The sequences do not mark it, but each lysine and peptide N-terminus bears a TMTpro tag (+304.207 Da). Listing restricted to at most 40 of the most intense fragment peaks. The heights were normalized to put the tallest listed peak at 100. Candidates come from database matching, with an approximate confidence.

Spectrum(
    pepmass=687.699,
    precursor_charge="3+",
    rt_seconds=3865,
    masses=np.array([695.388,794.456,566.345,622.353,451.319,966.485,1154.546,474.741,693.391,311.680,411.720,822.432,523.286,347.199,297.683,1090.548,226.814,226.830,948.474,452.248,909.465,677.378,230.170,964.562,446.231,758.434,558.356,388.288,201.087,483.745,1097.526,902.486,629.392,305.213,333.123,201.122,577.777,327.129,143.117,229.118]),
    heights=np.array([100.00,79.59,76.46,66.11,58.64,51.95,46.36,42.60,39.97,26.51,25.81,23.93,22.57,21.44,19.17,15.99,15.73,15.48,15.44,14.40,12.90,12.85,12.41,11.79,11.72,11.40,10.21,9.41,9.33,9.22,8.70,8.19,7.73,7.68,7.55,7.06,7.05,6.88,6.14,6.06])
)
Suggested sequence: M(+15.99)AVAESGMGIVEDK
Probability: 0.99
Modified residues: oxidation on M1; Calculated mass: 2060.0779 Da; Intensity explained: 76%; Backbone bonds with an ion: 13 of 13; Residues whose order the peaks leave open: none
Marked peaks: 201.087 [int(AE)], 201.122 [int(VE-CO)], 229.118 [int(VE)], 305.213 [intact tag], 333.123 [int(SGMG)], 451.319 [y1], 452.248 [b1], 523.286 [b2], 558.356 [b3-CH4SO], 566.345 [y2], 622.353 [b3], 629.392 [b4-CH4SO], 677.378 [y3-H2O], 693.391 [b4], 695.388 [y3], 758.434 [b5-CH4SO], 794.456 [y4], 822.432 [b5], 902.486 [b7-CH4SO], 909.465 [b6], 948.474 [b7-H2O], 964.562 [y6], 966.485 [b7], 1090.548 [b9-CH4SO], 1097.526 [b8], 1154.546 [b9]

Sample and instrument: Peptides were produced with trypsin as the protease. Acquisition instrument: Orbitrap Fusion Lumos.